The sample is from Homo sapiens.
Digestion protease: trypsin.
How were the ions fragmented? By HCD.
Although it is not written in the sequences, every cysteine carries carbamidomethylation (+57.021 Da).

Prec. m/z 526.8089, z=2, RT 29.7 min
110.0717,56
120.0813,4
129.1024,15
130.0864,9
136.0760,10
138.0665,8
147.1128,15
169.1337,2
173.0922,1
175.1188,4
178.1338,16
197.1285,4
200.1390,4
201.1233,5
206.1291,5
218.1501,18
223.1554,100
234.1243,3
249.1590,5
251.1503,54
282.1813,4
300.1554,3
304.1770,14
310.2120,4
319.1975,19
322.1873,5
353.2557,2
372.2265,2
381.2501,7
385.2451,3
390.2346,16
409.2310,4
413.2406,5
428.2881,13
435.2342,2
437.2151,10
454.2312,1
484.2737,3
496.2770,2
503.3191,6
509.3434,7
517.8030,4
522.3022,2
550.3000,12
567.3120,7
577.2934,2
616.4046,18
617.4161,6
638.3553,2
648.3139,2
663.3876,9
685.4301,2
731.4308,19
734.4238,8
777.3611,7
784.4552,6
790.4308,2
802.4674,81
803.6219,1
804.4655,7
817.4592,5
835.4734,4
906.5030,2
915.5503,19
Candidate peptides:
- HIAN(+0.98)LLATAK [0.99]
Formula: C47H81N13O14
Theoretical neutral mass: 1051.6026 Da
Explained intensity: 79%
Protein match: NAD-capped RNA hydrolase NUDT12 (NUDT12, Q9BQG2)
Location: 93-102
Taxon: Homo sapiens
Peak labels: 110.0717 (Imm-H), 129.1024 (y1-H2O), 130.0864 (y1-NH3), 147.1128 (y1), 173.0922 (int(AT)), 200.1390 (y2-H2O), 201.1233 (y2-NH3), 218.1501 (y2), 223.1554 (a2), 251.1503 (b2), 300.1554 (int(IAN(+0.98))), 304.1770 (b3-H2O), 319.1975 (y3), 322.1873 (b3), 372.2265 (y4-H2O), 390.2346 (y4), 409.2310 (b8-H2O 2+), 413.2406 (int(IAN(+0.98)L)), 437.2151 (b4), 503.3191 (y5), 517.8030 (precursor-H2O 2+), 522.3022 (a5), 550.3000 (b5), 616.4046 (y6), 663.3876 (b6), 731.4308 (y7), 734.4238 (b7), 784.4552 (y8-H2O), 802.4674 (y8), 817.4592 (b8-H2O), 835.4734 (b8), 906.5030 (b9), 915.5503 (y9)